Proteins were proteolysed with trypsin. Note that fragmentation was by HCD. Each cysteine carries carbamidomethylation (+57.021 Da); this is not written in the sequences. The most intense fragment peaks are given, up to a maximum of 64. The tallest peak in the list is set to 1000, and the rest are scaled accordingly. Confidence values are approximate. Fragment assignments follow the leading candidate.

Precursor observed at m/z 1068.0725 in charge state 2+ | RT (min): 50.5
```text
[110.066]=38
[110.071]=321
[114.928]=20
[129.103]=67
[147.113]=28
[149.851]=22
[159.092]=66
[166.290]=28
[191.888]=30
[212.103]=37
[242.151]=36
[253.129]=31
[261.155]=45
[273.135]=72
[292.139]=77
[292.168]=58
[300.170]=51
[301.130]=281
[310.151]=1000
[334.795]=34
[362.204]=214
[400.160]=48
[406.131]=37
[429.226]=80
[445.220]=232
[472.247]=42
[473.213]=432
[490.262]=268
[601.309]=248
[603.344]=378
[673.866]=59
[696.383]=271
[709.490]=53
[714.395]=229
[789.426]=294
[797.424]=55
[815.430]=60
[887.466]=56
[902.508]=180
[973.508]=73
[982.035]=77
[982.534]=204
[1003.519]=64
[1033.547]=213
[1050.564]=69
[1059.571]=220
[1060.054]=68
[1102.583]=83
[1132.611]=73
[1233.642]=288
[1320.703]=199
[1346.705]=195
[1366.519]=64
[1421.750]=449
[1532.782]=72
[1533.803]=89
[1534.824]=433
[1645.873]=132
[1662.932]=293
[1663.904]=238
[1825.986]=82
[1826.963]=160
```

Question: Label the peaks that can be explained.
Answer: 147.113 is y1, 261.155 is y2, 362.204 is y3, 490.262 is y4, 603.344 is y5, 789.426 is y6, 902.508 is y7, 1033.547 is y8, 1132.611 is y9, 1320.703 is y11, 1421.750 is y12, 1534.824 is y13, 1662.932 is y14, 1825.986 is y15, 982.035 is y16(2+), 310.151 is b3, 473.213 is b4, 601.309 is b5, 714.395 is b6, 815.430 is b7, 1003.519 is b9, 1102.583 is b10, 1233.642 is b11, 1346.705 is b12, 673.866 is b12(2+), 1532.782 is b13, 1645.873 is b14, 887.466 is b15(2+), 129.103 is y1-H2O, 472.247 is y4-H2O, 973.508 is y16-NH3(2+), 292.139 is b3-H2O, 696.383 is b6-H2O, 797.424 is b7-H2O, 445.220 is a4, 1059.571 is prec-NH3(2+), 242.151 is internal LQ, 273.135 is internal HY-CO, 292.168 is internal YK, 300.170 is internal LW, 301.130 is internal HY, 429.226 is internal HYK, 110.071 is imm(H), 159.092 is imm(W)

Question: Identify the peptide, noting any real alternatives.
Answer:
1) TAHYKLTSTVMLWLQTNK, high, 99%